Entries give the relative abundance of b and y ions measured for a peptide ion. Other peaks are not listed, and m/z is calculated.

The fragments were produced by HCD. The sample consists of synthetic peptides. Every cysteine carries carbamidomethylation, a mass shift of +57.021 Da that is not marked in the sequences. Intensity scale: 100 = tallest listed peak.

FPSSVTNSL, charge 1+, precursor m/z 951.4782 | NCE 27
peak 245.128 / 24.38 = b2
peak 332.160 / 16.00 = b3
peak 333.177 / 8.45 = y3
peak 419.193 / 25.95 = b4
peak 434.225 / 20.10 = y4
peak 518.261 / 100.00 = b5
peak 533.293 / 8.30 = y5
peak 619.309 / 61.38 = b6
peak 620.325 / 12.20 = y6
peak 707.357 / 7.28 = y7
peak 733.352 / 64.50 = b7
peak 804.410 / 52.29 = y8
peak 820.384 / 64.79 = b8

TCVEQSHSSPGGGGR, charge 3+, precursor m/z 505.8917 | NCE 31
peak 250.632 / 9.85 = y6^2
peak 262.086 / 32.08 = b2
peak 361.154 / 2.18 = b3
peak 403.205 / 6.26 = y5
peak 406.194 / 6.57 = y9^2
peak 449.710 / 9.63 = y10^2
peak 500.258 / 44.38 = y6
peak 513.739 / 9.96 = y11^2
peak 578.260 / 35.30 = y12^2
peak 587.290 / 12.71 = y7
peak 627.795 / 100.00 = y13^2
peak 674.322 / 53.12 = y8
peak 707.810 / 19.74 = y14^2
peak 811.381 / 5.72 = y9
peak 898.413 / 7.59 = y10

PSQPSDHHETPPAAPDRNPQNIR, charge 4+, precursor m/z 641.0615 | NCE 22
peak 185.092 / 12.05 = b2
peak 313.151 / 17.42 = b3
peak 443.694 / 6.26 = b8^2
peak 449.254 / 6.03 = y7^2
peak 482.592 / 25.51 = y13^3
peak 508.215 / 16.88 = b9^2
peak 558.739 / 14.43 = b10^2
peak 604.975 / 16.70 = y16^3
peak 612.262 / 17.64 = b6
peak 645.630 / 4.52 = b18^3
peak 650.661 / 67.97 = y17^3
peak 674.858 / 9.20 = y12^2
peak 718.014 / 6.91 = y19^3
peak 723.384 / 28.98 = y13^2
peak 749.321 / 7.48 = b7
peak 750.365 / 100.00 = y20^3
peak 773.908 / 20.21 = y14^2
peak 793.051 / 9.57 = y21^3
peak 822.062 / 35.40 = y22^3
peak 838.429 / 12.79 = y15^2

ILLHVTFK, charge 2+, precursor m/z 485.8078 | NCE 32
peak 147.113 / 24.16 = y1
peak 227.175 / 65.62 = b2
peak 294.181 / 14.97 = y2
peak 316.182 / 42.21 = y5^2
peak 340.259 / 1.38 = b3
peak 372.724 / 44.65 = y6^2
peak 395.229 / 39.58 = y3
peak 429.266 / 42.19 = y7^2
peak 477.318 / 8.81 = b4
peak 494.297 / 43.58 = y4
peak 576.387 / 6.24 = b5
peak 631.356 / 66.21 = y5
peak 677.434 / 5.31 = b6
peak 744.440 / 100.00 = y6
peak 824.503 / 1.76 = b7
peak 857.524 / 33.79 = y7

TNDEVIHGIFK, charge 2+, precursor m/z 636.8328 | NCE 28
peak 147.113 / 28.98 = y1
peak 216.098 / 56.15 = b2
peak 294.181 / 48.85 = y2
peak 331.125 / 38.28 = b3
peak 357.719 / 1.01 = y6^2
peak 407.265 / 7.68 = y3
peak 433.704 / 1.24 = b8^2
peak 460.167 / 35.60 = b4
peak 464.287 / 60.64 = y4
peak 471.774 / 5.95 = y8^2
peak 490.246 / 0.99 = b9^2
peak 529.287 / 29.59 = y9^2
peak 559.236 / 21.40 = b5
peak 563.780 / 1.03 = b10^2
peak 586.309 / 46.85 = y10^2
peak 601.346 / 82.57 = y5
peak 672.320 / 8.84 = b6
peak 714.430 / 95.56 = y6
peak 809.379 / 20.31 = b7
peak 813.498 / 57.81 = y7
peak 866.400 / 16.72 = b8
peak 942.541 / 40.67 = y8
peak 979.484 / 32.69 = b9
peak 1057.568 / 100.00 = y9
peak 1126.553 / 20.21 = b10
peak 1171.611 / 6.65 = y10